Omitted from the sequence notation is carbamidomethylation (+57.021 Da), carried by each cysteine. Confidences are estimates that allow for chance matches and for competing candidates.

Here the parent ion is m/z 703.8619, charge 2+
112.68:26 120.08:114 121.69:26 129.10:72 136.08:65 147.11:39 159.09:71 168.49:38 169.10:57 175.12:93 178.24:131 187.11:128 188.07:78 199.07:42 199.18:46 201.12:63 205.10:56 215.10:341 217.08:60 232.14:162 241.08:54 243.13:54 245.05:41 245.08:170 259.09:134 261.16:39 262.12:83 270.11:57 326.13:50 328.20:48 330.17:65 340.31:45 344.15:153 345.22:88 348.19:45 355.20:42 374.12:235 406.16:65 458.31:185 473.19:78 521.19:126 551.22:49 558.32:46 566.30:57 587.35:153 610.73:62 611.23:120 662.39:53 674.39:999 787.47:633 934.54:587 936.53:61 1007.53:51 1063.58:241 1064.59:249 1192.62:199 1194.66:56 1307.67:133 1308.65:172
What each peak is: 175.12 is y1 +R | 232.14 is y2 +G | 345.22 is y3 +I | 458.31 is y4 +I | 587.35 is y5 +E | 674.39 is y6 +S | 787.47 is y7 +I | 934.54 is y8 +F | 1063.58 is y9 +E | 1192.62 is y10 +E | 1307.67 is y11 +D | 215.10 is b2 +VD | 344.15 is b3 +E | 473.19 is b4 +E | 328.20 is y3-NH3 | 326.13 is b3-H2O | 187.11 is a2 | 199.07 is int SE-H2O | 201.12 is int IS | 217.08 is int SE | 241.08 is int EE-H2O | 243.13 is int EI | 245.08 is int DE | 259.09 is int EE | 261.16 is int FI | 348.19 is int FIS | 374.12 is int DEE | 406.16 is int EEF | 521.19 is int DEEF | 120.08 is F immonium | 1064.59 is y9 M+1
Match: VDEEFISEIIGR
Confidence: very strong, 99%
Mods: none
Monoisotopic mass: 1405.7089 Da
Intensity explained: 76%
Bond coverage: 11 of 11
Source protein: Gut esterase 1 (ges-1, Q04457)
Residues: 345-356
Organism: Caenorhabditis elegans
Neutral mass: 1405.709 Da

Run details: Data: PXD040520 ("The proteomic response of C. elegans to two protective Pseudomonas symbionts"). Species of origin: Caenorhabditis elegans. The study asks how two protective Pseudomonas isolates from the natural C. elegans microbiota change the host proteome. Wild-type worms were raised on peptone-free medium plates with lawns of P. lurida MYb11, P. fluorescens MYb115 or the control E. coli OP50, and were harvested as young adults, with four biological replicates per diet. The digestion used trypsin. Setup: Orbitrap Fusion Lumos, HCD.